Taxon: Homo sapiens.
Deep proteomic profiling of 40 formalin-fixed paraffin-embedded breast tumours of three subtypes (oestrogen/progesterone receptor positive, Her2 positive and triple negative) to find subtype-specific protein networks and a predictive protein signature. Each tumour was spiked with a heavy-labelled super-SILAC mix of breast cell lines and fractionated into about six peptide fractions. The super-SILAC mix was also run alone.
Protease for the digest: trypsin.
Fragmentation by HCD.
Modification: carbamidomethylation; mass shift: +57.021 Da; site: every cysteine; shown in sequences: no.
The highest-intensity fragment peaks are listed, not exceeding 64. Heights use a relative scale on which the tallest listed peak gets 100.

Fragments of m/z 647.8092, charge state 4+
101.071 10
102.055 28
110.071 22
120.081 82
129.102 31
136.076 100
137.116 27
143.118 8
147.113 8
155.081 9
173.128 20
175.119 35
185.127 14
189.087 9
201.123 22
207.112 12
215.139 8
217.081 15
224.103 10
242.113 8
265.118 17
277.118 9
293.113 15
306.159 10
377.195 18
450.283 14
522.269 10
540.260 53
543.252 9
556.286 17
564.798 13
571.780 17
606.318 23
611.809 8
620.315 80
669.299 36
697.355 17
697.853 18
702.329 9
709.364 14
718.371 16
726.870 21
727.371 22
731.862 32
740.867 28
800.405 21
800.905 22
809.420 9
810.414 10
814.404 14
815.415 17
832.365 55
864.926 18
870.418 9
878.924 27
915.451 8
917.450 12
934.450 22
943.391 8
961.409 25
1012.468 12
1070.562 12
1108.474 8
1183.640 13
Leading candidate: EREQPPRFAQPGSFEYEYAMR - 99%
Modifications: none
Calculated monoisotopic mass: 2587.1914 Da
Protein: Non-POU domain-containing octamer-binding protein (NONO, Q15233)
Residues: 250-270
Species: Homo sapiens
Precursor neutral mass: 2587.208 Da
Residues whose order the peaks leave open: E1-Q4, P5-A9, P11-G12
Fragment assignments:
136.076 imm(Y)
120.081 imm(F)
620.315 b10 2+
832.365 y6
540.260 y4
669.299 y5
175.119 y1
731.862 b13-H2O 2+
102.055 a1
740.867 b13 2+
878.924 b15 2+
961.409 y7
697.853 b12 2+ isotope
377.195 y3
697.355 b12 2+
265.118 internal-EY-CO
556.286 b9 2+
293.113 internal-EY
814.404 b14 2+
306.159 y2
224.103 internal-PGS-H2O
101.071 imm(Q)
543.252 b4
155.081 internal-PG
277.118 internal-FE
870.418 b15-NH3 2+
943.391 y7-H2O
242.113 internal-PGS
1108.474 y8